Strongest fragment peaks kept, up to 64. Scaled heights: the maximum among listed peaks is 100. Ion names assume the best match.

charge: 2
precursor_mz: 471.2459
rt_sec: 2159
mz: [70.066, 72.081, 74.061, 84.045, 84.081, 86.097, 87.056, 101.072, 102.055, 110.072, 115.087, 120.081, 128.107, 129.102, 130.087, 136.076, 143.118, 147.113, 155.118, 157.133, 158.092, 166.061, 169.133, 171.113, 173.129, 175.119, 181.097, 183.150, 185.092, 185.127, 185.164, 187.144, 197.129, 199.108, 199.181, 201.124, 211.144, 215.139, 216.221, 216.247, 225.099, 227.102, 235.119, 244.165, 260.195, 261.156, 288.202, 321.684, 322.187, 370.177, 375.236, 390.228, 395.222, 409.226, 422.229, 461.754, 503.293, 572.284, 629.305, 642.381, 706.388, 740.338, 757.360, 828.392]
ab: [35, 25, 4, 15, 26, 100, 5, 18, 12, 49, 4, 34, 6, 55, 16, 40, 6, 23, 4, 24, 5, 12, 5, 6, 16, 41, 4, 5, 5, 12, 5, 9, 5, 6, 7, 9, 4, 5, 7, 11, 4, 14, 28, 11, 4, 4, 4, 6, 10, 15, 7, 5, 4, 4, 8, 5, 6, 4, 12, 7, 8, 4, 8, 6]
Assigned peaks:
m/z 175.119: y1+ +R
m/z 322.187: y2+ +F
m/z 572.284: y4+ +SY
m/z 629.305: y5+ +G
m/z 757.360: y6+ +Q
m/z 828.392: y7+ +A
m/z 185.127: b2+ +IA
m/z 158.092: y1-NH3+
m/z 740.338: y6-NH3+
m/z 370.177: y6-H2O++
m/z 157.133: a2+
m/z 84.045: imm Q-NH3
m/z 86.097: imm L/I
m/z 101.072: imm Q
m/z 120.081: imm F
m/z 136.076: imm Y
Proposed peptide: IAQGSYFR
Certainty: 0.99
Modifications: none | Theoretical neutral mass: 940.4767 Da | Error: +0.6 ppm | Share of listed intensity explained: 40% | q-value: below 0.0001 | Protein: Diacylglycerol kinase theta (Dgkq, Q6P5E8) | Residues: 863-870 | Observed mass: 940.477 Da

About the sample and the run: The sample originates from Mus musculus. The sample: strain: C57BL/6; material: jejunum enterocytes. The digestion used trypsin. Fragmentation mode: HCD.